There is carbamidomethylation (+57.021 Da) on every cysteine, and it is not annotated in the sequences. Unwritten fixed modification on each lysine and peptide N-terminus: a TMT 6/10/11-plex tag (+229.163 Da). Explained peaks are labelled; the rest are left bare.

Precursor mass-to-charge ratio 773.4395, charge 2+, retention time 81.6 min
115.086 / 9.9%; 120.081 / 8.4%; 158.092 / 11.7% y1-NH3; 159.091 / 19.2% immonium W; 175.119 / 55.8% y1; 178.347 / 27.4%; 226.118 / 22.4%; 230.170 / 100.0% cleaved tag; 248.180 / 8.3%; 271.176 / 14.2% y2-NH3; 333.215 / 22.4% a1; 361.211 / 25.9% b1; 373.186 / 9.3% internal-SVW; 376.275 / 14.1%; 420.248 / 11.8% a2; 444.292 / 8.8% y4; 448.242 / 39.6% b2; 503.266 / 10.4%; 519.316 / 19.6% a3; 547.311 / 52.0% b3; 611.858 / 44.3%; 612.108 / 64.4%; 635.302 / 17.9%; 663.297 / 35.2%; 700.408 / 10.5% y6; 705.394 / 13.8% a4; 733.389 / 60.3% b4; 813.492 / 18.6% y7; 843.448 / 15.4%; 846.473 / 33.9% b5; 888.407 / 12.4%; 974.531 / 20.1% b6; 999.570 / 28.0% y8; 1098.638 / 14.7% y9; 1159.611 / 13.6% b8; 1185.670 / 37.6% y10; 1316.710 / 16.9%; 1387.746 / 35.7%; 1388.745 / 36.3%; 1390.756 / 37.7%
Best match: MSVWLQQGVLR, high
Modified residues: only the fixed ones; Molecular formula: C67[13C]4H117N18[15N]O17S; Precursor error: -3.6 ppm; Backbone bonds with an ion: 9 of 10; Precursor neutral mass: 1544.864 Da; Order not fixed by the main ion series: V9-L10

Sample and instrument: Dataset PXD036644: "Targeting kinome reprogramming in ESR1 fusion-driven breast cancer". The study covers Homo sapiens and Mus musculus. Sample details: material: patient-derived xenograft tumor; clinical group: ER-positive breast cancer; fraction: 05. Protease for the digest: trypsin. Data were collected with HCD fragmentation on LTQ Orbitrap.